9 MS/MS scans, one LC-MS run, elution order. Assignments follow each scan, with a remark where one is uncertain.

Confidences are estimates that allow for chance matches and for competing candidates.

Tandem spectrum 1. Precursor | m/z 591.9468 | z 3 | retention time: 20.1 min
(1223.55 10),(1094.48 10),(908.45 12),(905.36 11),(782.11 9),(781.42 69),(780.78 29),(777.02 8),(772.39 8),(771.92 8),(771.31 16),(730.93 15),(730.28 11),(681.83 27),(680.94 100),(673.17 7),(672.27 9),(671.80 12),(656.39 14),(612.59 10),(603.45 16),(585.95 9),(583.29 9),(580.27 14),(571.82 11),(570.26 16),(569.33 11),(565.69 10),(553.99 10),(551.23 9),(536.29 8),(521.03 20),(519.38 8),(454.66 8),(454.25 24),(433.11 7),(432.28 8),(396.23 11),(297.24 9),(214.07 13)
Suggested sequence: NVTVHEGEHDSHGSIR
Confidence: 0.99
Molecular formula: C72H112N26O27; Mass error: -0.3 ppm
Peak assignments: 214.07 [b2+]; 297.24 [b3-H2O+]; 396.23 [b4-H2O+]; 432.28 [y4+]; 454.66 [y8++ or y12+++]; 519.38 [y9++]; 521.03 [y14+++]; 553.99 [y15+++]; 569.33 [y5+]; 585.95 [prec-H2O+++]; 603.45 [b11++ or y11-H2O++]; 612.59 [y11++]; 656.39 [y6+]; 671.80 [b12++ or y12-H2O++]; 680.94 [y12++]; 730.28 [y13++]; 771.31 [y7+]; 771.92 [y14-H2O++]; 780.78 [y14++]; 908.45 [y8+]; 1094.48 [y10+]; 1223.55 [y11+]

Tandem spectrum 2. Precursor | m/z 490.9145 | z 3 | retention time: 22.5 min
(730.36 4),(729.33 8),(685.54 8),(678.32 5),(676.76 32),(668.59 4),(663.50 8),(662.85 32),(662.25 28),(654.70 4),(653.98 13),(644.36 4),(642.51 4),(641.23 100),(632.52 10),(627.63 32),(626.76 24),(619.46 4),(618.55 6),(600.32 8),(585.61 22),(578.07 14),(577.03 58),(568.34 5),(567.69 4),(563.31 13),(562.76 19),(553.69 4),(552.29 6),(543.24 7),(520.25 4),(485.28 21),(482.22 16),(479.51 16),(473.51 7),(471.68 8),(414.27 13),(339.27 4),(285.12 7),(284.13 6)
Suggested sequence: RQEEGEGRPLQAT
Confidence: 0.99
Molecular formula: C59H99N21O23; Mass error: -0.4 ppm
Peak assignments: 285.12 [b2+]; 414.27 [b3+]; 471.68 [b8++]; 485.28 [prec-H2O+++]; 543.24 [b4+]; 577.03 [b10++]; 600.32 [b5+]; 641.23 [b11++]; 676.76 [b12++]; 685.54 [y6+]; 729.33 [b6+]; 730.36 [b6+ isotope]

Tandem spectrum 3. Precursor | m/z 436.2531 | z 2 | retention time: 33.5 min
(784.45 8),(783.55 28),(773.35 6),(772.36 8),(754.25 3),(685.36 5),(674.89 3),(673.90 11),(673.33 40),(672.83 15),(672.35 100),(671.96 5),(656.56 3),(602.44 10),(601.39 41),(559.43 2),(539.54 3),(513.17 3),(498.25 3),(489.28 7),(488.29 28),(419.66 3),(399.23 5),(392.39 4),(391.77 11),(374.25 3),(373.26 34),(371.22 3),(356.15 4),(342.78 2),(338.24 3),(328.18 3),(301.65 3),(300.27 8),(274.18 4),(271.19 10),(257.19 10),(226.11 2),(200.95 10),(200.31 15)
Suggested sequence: AQAIDVVR
Confidence: 0.99
Molecular formula: C37H66N12O12; Mass error: -0.8 ppm
Peak assignments: 257.19 [y2-NH3+]; 271.19 [b3+]; 274.18 [y2+]; 373.26 [y3+]; 374.25 [y3+ isotope]; 391.77 [y7-H2O++]; 488.29 [y4+]; 489.28 [y4+ isotope]; 601.39 [y5+]; 602.44 [y5+ isotope]; 672.35 [y6+]

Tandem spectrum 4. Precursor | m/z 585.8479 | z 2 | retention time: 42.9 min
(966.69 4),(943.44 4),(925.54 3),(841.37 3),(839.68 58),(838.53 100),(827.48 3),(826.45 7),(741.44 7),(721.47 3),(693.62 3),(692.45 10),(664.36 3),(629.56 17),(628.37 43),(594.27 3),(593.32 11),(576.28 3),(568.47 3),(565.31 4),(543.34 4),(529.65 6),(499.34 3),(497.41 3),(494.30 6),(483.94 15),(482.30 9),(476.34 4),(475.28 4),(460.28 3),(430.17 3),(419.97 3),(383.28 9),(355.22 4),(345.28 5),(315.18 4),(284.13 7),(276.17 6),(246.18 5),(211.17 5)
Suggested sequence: GFKPLPADVVK
Confidence: 0.99
Molecular formula: C56H91N13O14; Mass error: +0.3 ppm
Peak assignments: 246.18 [y2+]; 315.18 [b3-H2O+]; 345.28 [y3+]; 430.17 [b4+]; 460.28 [y4+]; 483.94 [y9++]; 543.34 [b5+]; 628.37 [y6+]; 629.56 [y6+ isotope]; 741.44 [y7+]; 826.45 [b8+]; 827.48 [b8+ isotope]; 838.53 [y8+]; 839.68 [y8+ isotope]; 925.54 [b9+]; 966.69 [y9+]

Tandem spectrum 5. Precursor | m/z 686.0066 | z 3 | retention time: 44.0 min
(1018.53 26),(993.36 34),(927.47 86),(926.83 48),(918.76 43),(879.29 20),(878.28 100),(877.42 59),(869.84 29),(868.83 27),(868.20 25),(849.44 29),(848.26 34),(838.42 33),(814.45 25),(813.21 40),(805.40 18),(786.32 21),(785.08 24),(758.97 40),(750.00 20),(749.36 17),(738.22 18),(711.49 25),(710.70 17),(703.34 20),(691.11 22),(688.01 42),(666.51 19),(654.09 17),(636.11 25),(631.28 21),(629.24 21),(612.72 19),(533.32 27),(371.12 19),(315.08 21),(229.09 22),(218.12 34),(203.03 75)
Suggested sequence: AMVENLQN[Deamidated]HGIVTSDEVAK
Confidence: 0.40
Could also be: AMVENLQNHGIVTSDEVAK picked at isotope +1 (prob. 0.30); AMVEN[Deamidated]LQNHGIVTSDEVAK (prob. 0.20); another sequence or form (prob. 0.10)
Peak assignments for the leading candidate: 203.03 [b2+]; 218.12 [y2+]; 631.28 [y6-NH3+]; 636.11 [y12++]; 749.36 [y7+]; 813.21 [y15++]; 848.26 [y8+]; 878.28 [y16++]; 927.47 [y17++]; 993.36 [y18++]; 1018.53 [y10+]

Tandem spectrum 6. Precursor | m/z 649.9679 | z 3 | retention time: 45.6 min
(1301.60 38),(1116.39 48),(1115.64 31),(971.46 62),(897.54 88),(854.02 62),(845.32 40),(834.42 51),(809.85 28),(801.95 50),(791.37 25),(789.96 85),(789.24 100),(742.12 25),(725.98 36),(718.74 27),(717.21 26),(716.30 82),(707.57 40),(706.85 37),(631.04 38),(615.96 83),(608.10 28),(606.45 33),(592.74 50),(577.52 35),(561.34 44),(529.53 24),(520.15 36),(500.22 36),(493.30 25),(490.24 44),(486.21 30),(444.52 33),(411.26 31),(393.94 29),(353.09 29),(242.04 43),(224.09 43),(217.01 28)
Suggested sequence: GPSEFEAN[Deamidated]GSHGTDTLSLK
Confidence: 0.95
Molecular formula: C82H126N22O33; Mass error: -2.0 ppm
Peak assignments: 224.09 [b3-H2O+]; 242.04 [b3+]; 353.09 [b4-H2O+]; 486.21 [y9++]; 500.22 [b5-H2O+]; 529.53 [y10++]; 561.34 [y5+]; 615.96 [y12++]; 631.04 [y18+++]; 716.30 [y14++]; 789.24 [y15++]; 834.42 [y8+]; 845.32 [b17++]; 854.02 [y16++]; 897.54 [y17++]; 971.46 [y9+]; 1115.64 [y11+]; 1301.60 [y13+]

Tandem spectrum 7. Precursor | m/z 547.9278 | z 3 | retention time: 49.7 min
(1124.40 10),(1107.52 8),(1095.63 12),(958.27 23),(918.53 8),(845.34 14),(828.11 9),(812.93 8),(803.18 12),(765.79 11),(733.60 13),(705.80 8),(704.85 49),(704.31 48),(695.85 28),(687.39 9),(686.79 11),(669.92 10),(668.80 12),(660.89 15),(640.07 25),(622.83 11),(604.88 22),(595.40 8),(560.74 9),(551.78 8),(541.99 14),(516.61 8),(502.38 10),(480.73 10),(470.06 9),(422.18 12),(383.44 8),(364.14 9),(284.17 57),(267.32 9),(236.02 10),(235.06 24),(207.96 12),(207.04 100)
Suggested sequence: AYAQIHLDDMTVHQ
Confidence: 0.99
Molecular formula: C71H108N20O23S; Mass error: -0.1 ppm
Peak assignments: 207.04 [a2+]; 235.06 [b2+]; 284.17 [y2+]; 470.06 [y12+++]; 541.99 [prec-H2O+++]; 604.88 [y10++]; 668.80 [y11++]; 704.31 [y12++]; 845.34 [y7+]; 1095.63 [y9+]

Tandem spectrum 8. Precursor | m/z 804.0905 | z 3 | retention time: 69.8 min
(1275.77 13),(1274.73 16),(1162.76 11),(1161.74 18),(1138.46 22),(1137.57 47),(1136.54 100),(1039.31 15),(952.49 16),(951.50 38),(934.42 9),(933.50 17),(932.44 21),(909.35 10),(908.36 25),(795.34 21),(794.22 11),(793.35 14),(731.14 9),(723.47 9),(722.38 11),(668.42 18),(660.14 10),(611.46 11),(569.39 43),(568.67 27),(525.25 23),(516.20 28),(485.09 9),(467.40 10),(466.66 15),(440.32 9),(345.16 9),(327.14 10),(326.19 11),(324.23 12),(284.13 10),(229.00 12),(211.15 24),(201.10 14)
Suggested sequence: TKPLDIPSVPILPMDTSRDEVS
Confidence: 0.90
Molecular formula: C105H176N26O36S; Mass error: +1.5 ppm
Peak assignments: 440.32 [b4+]; 525.25 [b10++]; 568.67 [y10++]; 668.42 [b6+]; 793.35 [y7+]; 908.36 [y8+]; 909.35 [y8+ isotope]; 951.50 [b9+]; 952.49 [b9+ isotope]; 1039.31 [b19++ or y9+]; 1136.54 [y10+]; 1137.57 [y10+ isotope]; 1161.74 [b11+]; 1162.76 [b11+ isotope]; 1274.73 [b12+]; 1275.77 [b12+ isotope]

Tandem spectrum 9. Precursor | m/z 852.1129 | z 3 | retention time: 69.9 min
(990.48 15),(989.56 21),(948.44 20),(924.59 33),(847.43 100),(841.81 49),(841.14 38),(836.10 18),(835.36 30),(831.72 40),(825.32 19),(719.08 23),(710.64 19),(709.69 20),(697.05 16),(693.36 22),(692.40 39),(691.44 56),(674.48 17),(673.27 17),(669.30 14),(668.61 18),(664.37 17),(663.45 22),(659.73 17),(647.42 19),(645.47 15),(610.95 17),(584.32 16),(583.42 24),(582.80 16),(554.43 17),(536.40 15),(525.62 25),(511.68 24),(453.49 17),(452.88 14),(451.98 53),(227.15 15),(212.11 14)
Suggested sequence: GADLFESIAAEIISAM[Oxidation]ILGGTMAKK picked at isotope +1
Confidence: 0.30
Could also be: another sequence or form (prob. 0.70)
Peak assignments: 669.30 [y13++]; 709.69 [b14++]; 825.32 [y16++]

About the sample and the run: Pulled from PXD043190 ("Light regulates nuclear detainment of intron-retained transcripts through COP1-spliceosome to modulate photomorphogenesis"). Sampled organism(s): Arabidopsis thaliana. Conditions of this sample: genotype: DCS5 overexpression (YFP tag); treatment: immunoprecipitation bait DCS5 (YFP tag). Peptides were produced with trypsin as the protease. Setup: Orbitrap Fusion, HCD. Expect fragment mass errors of up to 0.5 m/z.